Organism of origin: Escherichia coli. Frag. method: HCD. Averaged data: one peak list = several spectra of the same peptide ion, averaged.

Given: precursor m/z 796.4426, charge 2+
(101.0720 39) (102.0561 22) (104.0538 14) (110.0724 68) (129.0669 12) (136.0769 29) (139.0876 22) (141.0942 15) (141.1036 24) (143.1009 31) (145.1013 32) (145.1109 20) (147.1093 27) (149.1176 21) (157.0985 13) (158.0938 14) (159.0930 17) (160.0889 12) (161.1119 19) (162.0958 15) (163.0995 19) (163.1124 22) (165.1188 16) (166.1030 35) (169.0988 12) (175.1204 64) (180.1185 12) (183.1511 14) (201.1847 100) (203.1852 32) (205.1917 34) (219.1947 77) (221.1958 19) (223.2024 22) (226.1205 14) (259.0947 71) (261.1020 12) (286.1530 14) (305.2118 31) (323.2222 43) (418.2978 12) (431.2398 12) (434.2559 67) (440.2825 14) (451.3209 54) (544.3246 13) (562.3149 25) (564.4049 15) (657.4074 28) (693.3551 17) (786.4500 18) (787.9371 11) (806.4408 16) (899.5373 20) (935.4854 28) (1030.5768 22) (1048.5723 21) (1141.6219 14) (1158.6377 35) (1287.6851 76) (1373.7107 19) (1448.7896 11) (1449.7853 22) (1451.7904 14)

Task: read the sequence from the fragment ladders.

From precursor m/z 796.4426 and charge 2+, the neutral mass comes to 1590.871 Da.

y ladder, starting at 19.018 for water plus a proton, read from the C-terminus:
y1 175.1204: +156.1026 = R
y3 431.2398: +256.1194 = tentatively Q + Q
y4 544.3246: +113.0848 = L/I
y5 657.4074: +113.0828 = L/I
y6 786.4500: +129.0426 = E
y7 899.5373: +113.0873 = L/I
y8 1030.5768: +131.0395 = M
y9 1158.6377: +128.0609 = Q
Gap from the last y ion to MH+: 433.24 = E with the terminal +304.21

The b series goes from the N-terminus, and its starting value is a proton (1.007):
b1 434.2559: +433.2486 = E with the terminal +304.21
b2 562.3149: +128.0590 = Q
b3 693.3551: +131.0402 = M
b4 806.4408: +113.0857 = L/I
b5 935.4854: +129.0446 = E
b6 1048.5723: +113.0869 = L/I

Reading, N- to C-terminus: [+304.2054]-EQMLELL[256.1194]R (unresolved stretches are given as masses). Any L could be I.

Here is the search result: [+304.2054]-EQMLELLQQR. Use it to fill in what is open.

QQ weighs 256.117, for the gap of 256.1194.
Total: 1590.871 Da calculated, 1590.871 Da from the precursor.

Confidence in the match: 99%
Assignments: 434.26 b1, 175.12 y1, 101.07 Q immonium, 1158.64 y9, 305.21 tag ion, 657.41 y5, 935.49 b5, 562.31 b2, 1030.58 y8, 102.06 E immonium, 1048.57 b6, 899.54 y7, 786.45 y6, 693.36 b3, 806.44 b4, 1141.62 y9-NH3, 158.09 y1-NH3, 286.15 y2-NH3, 104.05 M immonium, 544.32 y4, 431.24 y3, 787.94 precursor-NH3²⁺